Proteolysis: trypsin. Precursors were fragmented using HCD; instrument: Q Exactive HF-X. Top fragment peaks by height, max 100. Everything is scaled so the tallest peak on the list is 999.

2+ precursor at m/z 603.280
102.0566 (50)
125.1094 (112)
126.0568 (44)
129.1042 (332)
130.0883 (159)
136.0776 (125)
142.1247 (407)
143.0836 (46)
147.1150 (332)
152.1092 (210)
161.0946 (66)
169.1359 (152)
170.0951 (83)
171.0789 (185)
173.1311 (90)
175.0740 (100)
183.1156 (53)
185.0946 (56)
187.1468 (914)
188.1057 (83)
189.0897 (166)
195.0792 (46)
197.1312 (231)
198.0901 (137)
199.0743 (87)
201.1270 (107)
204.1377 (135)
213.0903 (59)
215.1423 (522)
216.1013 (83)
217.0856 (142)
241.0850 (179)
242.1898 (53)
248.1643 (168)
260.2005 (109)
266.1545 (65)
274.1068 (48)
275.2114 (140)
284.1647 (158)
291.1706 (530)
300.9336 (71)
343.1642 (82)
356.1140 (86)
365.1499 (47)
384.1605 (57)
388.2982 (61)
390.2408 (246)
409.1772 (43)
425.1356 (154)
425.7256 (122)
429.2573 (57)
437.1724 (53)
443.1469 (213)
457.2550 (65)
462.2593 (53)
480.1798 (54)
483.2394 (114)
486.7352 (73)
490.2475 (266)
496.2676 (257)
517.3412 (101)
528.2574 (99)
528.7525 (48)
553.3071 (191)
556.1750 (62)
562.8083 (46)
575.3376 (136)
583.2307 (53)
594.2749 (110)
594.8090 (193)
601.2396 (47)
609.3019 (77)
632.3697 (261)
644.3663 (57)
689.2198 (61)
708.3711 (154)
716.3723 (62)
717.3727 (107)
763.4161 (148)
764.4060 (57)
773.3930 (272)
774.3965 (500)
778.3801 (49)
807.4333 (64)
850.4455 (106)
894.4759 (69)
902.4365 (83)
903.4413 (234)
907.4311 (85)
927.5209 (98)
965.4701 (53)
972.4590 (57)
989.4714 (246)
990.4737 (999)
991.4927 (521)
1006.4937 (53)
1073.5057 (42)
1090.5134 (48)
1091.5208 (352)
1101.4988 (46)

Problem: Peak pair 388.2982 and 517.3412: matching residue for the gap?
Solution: The two peaks differ by 129.0430; this matches glutamate (E), residue mass 129.0426.

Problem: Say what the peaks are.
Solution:
  147.1150 y1
  275.2114 y2
  388.2982 y3
  517.3412 y4
  632.3697 y5
  763.4161 y6
  850.4455 y7
  425.7256 y7^2
  965.4701 y8
  483.2394 y8^2
  241.0850 b2
  356.1140 b3
  443.1469 b4
  689.2198 b6
  129.1042 y1-H2O
  130.0883 y1-NH3
  425.1356 b4-H2O
  556.1750 b5-H2O
  213.0903 a2
  594.2749 p-H2O^2
  102.0566 imm(E)

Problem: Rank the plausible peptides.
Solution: (pyro)-QEDSMDELKK, 99%
Probably co-isolated: LTSEGYYVSGK, 2+, precursor 602.31. Ions: y2 204.1377, b2 215.1423, y3 291.1706, y4 390.2408, y5 553.3071, y6 716.3723, y7 773.3930, y8 902.4365, y9 989.4714, y10 1090.5134